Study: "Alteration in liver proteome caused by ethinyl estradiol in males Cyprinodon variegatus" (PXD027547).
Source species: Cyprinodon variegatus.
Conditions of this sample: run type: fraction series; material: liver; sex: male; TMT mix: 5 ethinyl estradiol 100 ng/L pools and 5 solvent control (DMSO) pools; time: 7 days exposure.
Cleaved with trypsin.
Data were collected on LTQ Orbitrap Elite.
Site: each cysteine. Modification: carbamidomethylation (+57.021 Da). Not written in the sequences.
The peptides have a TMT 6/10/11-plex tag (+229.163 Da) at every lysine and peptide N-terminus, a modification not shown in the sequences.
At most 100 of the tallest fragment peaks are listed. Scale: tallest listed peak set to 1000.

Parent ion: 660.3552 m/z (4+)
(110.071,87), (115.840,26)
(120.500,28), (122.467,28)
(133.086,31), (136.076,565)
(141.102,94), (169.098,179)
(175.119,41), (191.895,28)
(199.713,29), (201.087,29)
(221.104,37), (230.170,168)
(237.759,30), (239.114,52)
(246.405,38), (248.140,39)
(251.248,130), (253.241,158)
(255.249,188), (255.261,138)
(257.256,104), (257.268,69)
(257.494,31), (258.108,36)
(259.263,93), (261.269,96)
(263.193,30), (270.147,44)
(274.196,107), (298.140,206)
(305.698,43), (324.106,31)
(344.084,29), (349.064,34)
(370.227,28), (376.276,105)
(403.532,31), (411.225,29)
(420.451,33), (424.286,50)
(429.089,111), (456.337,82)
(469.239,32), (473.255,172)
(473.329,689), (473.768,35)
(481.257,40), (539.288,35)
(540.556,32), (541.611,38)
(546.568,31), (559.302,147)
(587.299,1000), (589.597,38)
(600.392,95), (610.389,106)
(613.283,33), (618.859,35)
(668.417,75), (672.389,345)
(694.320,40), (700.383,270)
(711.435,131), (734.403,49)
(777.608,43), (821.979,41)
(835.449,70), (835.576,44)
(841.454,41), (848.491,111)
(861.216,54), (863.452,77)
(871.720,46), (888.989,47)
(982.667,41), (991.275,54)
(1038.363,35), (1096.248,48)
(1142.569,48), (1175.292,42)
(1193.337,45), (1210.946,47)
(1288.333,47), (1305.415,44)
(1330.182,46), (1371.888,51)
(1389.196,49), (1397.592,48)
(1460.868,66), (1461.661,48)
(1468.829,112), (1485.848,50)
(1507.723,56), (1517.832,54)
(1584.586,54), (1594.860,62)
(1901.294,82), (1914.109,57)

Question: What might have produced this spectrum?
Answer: {"GGENIYPAEIEQFLHTHPK": "99%"}

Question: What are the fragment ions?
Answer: [(376.276, "y1"), (473.329, "y2"), (610.389, "y3"), (305.698, "y3^2"), (711.435, "y4"), (848.491, "y5"), (618.859, "y8^2"), (473.255, "b3"), (587.299, "b4"), (700.383, "b5"), (863.452, "b6"), (1142.569, "b9-18"), (559.302, "a4"), (672.389, "a5"), (835.449, "a6"), (298.140, "internal-PAE"), (411.225, "internal-PAEI"), (110.071, "imm H"), (136.076, "imm Y"), (230.170, "intact tag")]

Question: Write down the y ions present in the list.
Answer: y1, y2, y3, y4, y5 and y8.

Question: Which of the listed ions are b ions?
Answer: b3, b4, b5 and b6.

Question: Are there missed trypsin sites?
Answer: None were missed.

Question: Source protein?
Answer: Medium-chain acyl-CoA ligase ACSF2, mitochondrial (A0A3Q2E2I4), residues 511 to 529.